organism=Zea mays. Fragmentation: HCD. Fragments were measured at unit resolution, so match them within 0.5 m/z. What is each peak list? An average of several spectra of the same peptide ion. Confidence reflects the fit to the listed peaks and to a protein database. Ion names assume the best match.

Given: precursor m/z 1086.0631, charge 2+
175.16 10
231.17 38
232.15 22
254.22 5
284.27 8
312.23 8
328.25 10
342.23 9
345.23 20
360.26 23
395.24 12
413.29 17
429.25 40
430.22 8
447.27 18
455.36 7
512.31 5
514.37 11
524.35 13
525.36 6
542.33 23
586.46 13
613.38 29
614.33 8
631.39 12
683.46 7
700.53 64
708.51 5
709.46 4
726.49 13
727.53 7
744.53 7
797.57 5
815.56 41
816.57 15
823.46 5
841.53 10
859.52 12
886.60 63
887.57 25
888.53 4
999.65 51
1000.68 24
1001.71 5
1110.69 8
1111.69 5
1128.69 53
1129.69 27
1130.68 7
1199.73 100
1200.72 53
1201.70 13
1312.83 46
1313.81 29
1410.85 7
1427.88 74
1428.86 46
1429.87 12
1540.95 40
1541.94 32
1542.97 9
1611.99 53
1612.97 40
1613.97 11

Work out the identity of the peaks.
175.16 = y1; 231.17 = b2; 328.25 = y3-NH3; 342.23 = b3-H2O; 345.23 = y3; 360.26 = b3; 429.25 = b4-H2O; 447.27 = b4; 455.36 = y4-H2O; 542.33 = b5-H2O; 586.46 = y5; 613.38 = b6-H2O; 614.33 = b6-H2O 13C; 631.39 = b6; 683.46 = y6-NH3; 700.53 = y6; 726.49 = b7-H2O; 727.53 = b7-H2O 13C; 744.53 = b7; 815.56 = y7; 816.57 = y7 13C; 841.53 = b8-H2O; 859.52 = b8; 886.60 = y8; 887.57 = y8 13C; 999.65 = y9; 1000.68 = y9 13C; 1110.69 = y10-H2O; 1128.69 = y10; 1129.69 = y10 13C; 1199.73 = y11; 1200.72 = y11 13C; 1312.83 = y12; 1313.81 = y12 13C; 1410.85 = y13-NH3; 1427.88 = y13; 1428.86 = y13 13C; 1540.95 = y14; 1541.94 = y14 13C; 1611.99 = y15; 1612.97 = y15 13C

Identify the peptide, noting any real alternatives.
1. TEESIALDIAELADNLQLGR [99%]

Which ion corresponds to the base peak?
You are looking at y11 at m/z 1199.73, which corresponds to the last 11 residues (AELADNLQLGR), charge 1+.

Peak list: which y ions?
y1, y3, y5, y6, y7, y8, y9, y10, y11, y12, y13, y14 and y15.

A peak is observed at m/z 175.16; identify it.
m/z 175.16 = y1; the last residue (R), charge 1+.